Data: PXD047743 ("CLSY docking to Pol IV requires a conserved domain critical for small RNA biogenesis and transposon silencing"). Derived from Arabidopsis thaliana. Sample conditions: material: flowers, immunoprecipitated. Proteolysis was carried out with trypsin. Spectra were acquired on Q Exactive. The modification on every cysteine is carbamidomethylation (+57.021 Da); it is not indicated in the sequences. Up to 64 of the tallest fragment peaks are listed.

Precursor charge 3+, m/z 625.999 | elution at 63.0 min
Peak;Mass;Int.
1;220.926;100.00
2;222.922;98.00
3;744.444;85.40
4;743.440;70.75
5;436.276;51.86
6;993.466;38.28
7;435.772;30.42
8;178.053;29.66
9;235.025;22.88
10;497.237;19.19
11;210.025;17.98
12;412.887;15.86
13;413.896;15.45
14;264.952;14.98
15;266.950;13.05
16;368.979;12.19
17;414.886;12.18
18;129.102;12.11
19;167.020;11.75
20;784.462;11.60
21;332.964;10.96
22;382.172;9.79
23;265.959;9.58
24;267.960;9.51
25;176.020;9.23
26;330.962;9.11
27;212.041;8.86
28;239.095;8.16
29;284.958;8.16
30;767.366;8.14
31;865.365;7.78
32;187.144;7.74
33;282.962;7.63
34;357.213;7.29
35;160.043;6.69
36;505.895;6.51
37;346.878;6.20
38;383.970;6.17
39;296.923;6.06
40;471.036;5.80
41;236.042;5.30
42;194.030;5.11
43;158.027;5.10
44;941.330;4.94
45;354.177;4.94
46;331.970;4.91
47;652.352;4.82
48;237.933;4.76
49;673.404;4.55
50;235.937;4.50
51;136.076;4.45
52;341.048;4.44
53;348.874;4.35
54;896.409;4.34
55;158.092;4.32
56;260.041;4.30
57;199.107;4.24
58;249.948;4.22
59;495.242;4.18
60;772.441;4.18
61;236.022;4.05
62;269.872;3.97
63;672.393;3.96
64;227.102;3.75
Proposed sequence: TLKEIQAVPEDEGYRK (confidence 90%)
PTMs: none; Chemical formula: C82H134N22O28; Theoretical neutral mass: 1874.9738 Da; Matched intensity: 12%; Bond coverage: 6 of 15; Observed mass: 1874.975 Da; Residues whose order the peaks leave open: T1-Q6, E12-K16
Ion assignments: 129.102 y1-18, 136.076 Y immonium, 187.144 a2, 357.213 b6^2, 497.237 y8^2, 652.352 y5, 767.366 y6, 784.462 b7, 896.409 y7, 993.466 y8